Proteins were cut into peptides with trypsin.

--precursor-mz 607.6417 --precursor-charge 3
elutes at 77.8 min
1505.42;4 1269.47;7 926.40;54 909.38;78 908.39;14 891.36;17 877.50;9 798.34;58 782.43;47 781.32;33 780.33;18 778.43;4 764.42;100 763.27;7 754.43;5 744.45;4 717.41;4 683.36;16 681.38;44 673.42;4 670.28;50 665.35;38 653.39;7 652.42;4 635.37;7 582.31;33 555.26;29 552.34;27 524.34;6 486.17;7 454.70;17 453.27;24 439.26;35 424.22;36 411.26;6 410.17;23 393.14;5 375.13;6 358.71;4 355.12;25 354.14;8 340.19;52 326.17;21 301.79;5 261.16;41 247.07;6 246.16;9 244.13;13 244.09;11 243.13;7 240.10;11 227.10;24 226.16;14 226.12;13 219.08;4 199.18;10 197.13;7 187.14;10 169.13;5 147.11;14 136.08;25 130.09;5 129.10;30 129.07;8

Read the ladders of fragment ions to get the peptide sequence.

The precursor ion at m/z 607.6417 carries charge 3+, so its neutral mass is 1819.903 Da.

y series | from C-terminus | start H2O + H+ (19.018):
y1 147.11: +128.09 = K
y2 261.16: +114.05 = N
y3 424.22: +163.06 = Y
y4 555.26: +131.04 = M
y5 670.28: +115.02 = D
y6 798.34: +128.06 = Q
y7 926.40: +128.06 = Q
From the end of the y ladder to the whole peptide (MH+): 894.51 = an open gap

Beginning at a proton (1.007), read the b ions from the N-terminus:
b2 197.13: +196.12 = possibly P + V (order not shown)
b3 326.17: +129.04 = E
b4 439.26: +113.09 = L/I
b5 552.34: +113.08 = L/I
b6 681.38: +129.04 = E
b7 782.43: +101.05 = T

Joining the ladders at b 782.43 and y 926.40: 113.09 = L/I

These steps get as far as (196.12 Da)ELLETLQQDMYNK, leaving the gaps open. I and L are not distinguished.

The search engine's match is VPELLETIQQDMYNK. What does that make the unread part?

The gap of 196.12 is VP, calculated 196.121.
Total: 1819.903 Da calculated, 1819.903 Da from the precursor.

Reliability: 98%
Marked peaks: 764.42 = b7-H2O; 909.38 = y7-NH3; 798.34 = y6; 926.40 = y7; 340.19 = PEL internal; 670.28 = y5; 782.43 = b7; 681.38 = b6; 261.16 = y2; 424.22 = y3; 439.26 = b4; 582.31 = PELLE internal; 781.32 = y6-NH3; 129.10 = y1-H2O; 555.26 = y4; 552.34 = b5; 136.08 = Imm-Y; 453.27 = PELL internal; 227.10 = PE internal; 326.17 = b3; 780.33 = y6-H2O; 454.70 = y7-H2O(2+); 908.39 = y7-H2O; 147.11 = y1; 244.13 = y2-NH3; 244.09 = QD internal; 877.50 = b8-H2O; 197.13 = b2; 653.39 = a6; 243.13 = EL internal; 247.07 = DM internal; 524.34 = a5; 411.26 = a4; 375.13 = QDM internal; 754.43 = a7; 130.09 = y1-NH3; 169.13 = a2; 219.08 = DM-CO internal